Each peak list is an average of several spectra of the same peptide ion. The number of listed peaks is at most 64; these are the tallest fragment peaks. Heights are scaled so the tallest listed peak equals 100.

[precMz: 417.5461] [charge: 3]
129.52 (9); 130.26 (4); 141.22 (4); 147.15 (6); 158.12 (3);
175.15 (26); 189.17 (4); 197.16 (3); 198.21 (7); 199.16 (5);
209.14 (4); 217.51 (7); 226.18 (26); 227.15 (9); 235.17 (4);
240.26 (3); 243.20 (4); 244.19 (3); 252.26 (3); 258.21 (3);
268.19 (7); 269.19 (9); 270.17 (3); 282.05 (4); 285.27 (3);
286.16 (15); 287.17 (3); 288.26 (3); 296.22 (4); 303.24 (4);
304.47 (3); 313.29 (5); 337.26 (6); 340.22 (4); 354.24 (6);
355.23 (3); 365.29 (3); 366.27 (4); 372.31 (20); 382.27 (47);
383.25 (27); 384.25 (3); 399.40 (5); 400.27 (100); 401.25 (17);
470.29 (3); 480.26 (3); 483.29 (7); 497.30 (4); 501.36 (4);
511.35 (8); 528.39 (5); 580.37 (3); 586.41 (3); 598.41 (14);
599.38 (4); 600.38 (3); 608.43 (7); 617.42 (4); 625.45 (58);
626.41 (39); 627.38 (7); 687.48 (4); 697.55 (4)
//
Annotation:
- y1, 175.15
- y2, 303.24
- y4, 528.39
- y5, 625.45
- y8(2+), 483.29
- b2, 286.16
- b4, 497.30
- b2-H2O, 268.19
- b2-NH3, 269.19
- b4-NH3, 480.26
- a2, 258.21
- a3, 372.31
- y3-H2O or b3-H2O, 382.27
- y3 or b3, 400.27
ID: ERNPEPQPQR
Match probability: 0.99
PTMs: none
Chemical formula: C51H83N19O18
Theoretical neutral mass: 1249.6163 Da
Residues the ladder does not order: E1-R2, N3-P4, Q7-P8

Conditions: Source organism: Zea mays. Fragmentation technique: HCD. MS2 resolution: low (0.5 m/z tolerance).